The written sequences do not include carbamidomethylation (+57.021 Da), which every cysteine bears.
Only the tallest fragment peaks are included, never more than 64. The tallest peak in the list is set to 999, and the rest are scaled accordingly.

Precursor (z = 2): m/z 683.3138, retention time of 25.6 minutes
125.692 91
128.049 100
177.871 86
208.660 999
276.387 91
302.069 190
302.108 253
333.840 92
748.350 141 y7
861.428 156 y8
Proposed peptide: EM[Oxidation]EVLDGDKGEK
Chance of being right: 60%

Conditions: Source species: Arabidopsis thaliana. Experimental condition: strain: Columbia-0; genotype: wild type. Enzymatic digestion was performed using trypsin. Acquisition: HCD on Q Exactive HF.